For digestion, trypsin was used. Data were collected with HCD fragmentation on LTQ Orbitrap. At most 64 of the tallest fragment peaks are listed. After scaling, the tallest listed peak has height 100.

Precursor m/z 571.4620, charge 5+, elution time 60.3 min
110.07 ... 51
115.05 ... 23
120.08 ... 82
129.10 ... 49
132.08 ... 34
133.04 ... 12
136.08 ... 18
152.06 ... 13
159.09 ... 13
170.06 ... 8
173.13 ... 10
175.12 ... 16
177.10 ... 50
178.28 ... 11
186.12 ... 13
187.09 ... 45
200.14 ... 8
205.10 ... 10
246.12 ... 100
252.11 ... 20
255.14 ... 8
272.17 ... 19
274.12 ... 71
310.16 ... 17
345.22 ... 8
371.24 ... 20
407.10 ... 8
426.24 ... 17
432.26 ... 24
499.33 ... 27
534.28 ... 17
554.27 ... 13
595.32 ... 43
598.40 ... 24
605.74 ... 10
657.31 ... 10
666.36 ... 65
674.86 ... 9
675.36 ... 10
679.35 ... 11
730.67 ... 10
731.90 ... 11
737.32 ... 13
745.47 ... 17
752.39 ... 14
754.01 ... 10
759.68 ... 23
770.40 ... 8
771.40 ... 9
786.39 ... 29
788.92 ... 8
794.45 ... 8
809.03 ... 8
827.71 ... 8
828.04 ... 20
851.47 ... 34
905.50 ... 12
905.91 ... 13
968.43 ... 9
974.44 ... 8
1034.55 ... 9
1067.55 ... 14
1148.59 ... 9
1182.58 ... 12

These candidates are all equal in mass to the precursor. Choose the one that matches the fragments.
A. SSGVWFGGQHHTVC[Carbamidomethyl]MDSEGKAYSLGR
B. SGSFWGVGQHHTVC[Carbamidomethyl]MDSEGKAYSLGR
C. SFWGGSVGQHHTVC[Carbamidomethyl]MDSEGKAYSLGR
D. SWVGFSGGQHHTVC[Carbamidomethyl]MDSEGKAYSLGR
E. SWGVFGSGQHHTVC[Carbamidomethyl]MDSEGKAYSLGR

D, peptide SWVGFSGGQHHTVC[Carbamidomethyl]MDSEGKAYSLGR.

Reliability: confident, 99%
Peak assignments:
m/z 110.07: imm H
m/z 115.05: GG internal
m/z 120.08: imm F
m/z 133.04: imm C(cam)
m/z 136.08: imm Y
m/z 159.09: imm W
m/z 175.12: y1
m/z 177.10: GF-CO internal
m/z 186.12: GK internal
m/z 200.14: KA internal
m/z 205.10: GF internal
m/z 246.12: a2
m/z 274.12: b2
m/z 345.22: y3
m/z 407.10: C[Carbamidomethyl]MD internal
m/z 426.24: y8 2+
m/z 432.26: y4
m/z 534.28: y10 2+
m/z 595.32: y5
m/z 657.31: y12 2+
m/z 666.36: y6
m/z 730.67: y20 3+
m/z 737.32: y13 2+
m/z 759.68: y21 3+
m/z 794.45: y7
m/z 827.71: y23 3+
m/z 828.04: y23 3+ isotope
m/z 851.47: y8
m/z 905.91: y16 2+
m/z 974.44: y17 2+
m/z 1067.55: y10
m/z 1182.58: y11
Likely interfering peptide: HNLSLNEC[Carbamidomethyl]FVKVPR, 3+, precursor 571.64. Ions: b2 252.11, y2 272.17, y3 371.24, y4 499.33, y5 598.40, b6 679.35, y6 745.47, y7 905.50, b8 968.43, y8 1034.55, y9 1148.59